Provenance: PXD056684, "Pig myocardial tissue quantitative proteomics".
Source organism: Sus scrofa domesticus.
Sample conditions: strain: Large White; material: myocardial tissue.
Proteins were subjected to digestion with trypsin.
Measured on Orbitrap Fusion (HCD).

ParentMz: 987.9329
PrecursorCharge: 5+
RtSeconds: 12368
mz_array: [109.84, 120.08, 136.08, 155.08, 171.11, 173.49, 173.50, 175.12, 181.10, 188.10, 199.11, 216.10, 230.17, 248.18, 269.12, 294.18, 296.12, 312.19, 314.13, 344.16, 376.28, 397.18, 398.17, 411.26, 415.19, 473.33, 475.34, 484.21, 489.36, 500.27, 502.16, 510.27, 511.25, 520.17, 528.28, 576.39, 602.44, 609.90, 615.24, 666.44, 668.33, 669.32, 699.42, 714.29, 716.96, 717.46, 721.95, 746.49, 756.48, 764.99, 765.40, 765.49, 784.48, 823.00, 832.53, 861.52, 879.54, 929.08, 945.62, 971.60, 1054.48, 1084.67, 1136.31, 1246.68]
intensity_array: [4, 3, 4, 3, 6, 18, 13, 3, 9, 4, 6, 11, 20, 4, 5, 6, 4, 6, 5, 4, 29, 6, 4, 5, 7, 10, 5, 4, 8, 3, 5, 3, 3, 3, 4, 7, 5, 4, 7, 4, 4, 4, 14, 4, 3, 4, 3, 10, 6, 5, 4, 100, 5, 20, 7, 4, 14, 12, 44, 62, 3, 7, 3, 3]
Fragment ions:
imm(Y): 136.08
internal GL: 171.11
internal PT-H2O: 181.10
a_2: 188.10
internal PT: 199.11
b_2: 216.10
tag ion: 230.17
b_3-H2O: 269.12
internal PTI-H2O: 294.18
internal PSE-H2O: 296.12
internal PTI: 312.19
internal PSE: 314.13
b_4: 344.16
y_1: 376.28
b_5-H2O: 397.18
b_5-NH3: 398.17
internal PTIV: 411.26
b_5: 415.19
y_2: 475.34
b_6-H2O: 510.27
b_6-NH3: 511.25
b_6: 528.28
y_3: 576.39
y_7^2+: 609.90
y_8^2+: 666.44
b_8-H2O: 668.33
b_8-NH3: 669.32
y_9^2+: 716.96
y_9^2+ iso1: 717.46
y_5: 746.49
y_10-H2O^2+: 756.48
y_10^2+: 765.49
internal PTIK[+229.1629]D: 784.48
y_11^2+: 823.00
y_6: 861.52
y_12^2+: 879.54
y_13^2+: 929.08
y_16^2+: 1084.67
Suggested sequence: NTAGAISAPSESTETIIC[+57.0215]K[+229.1629]DEYEAPTIVLDPTIK[+229.1629]DGLTVK[+229.1629] (high, 90%)
Modified residues: carbamidomethylation on C18, a TMT 6/10/11-plex tag on K19, a TMT 6/10/11-plex tag on K34 and a TMT 6/10/11-plex tag on K40
Chemical formula: C208[13C]12H363N48[15N]3O73S
Theoretical neutral mass: 4934.6295 Da
Precursor mass error: -0.3 ppm
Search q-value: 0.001
Neutral mass: 4934.628 Da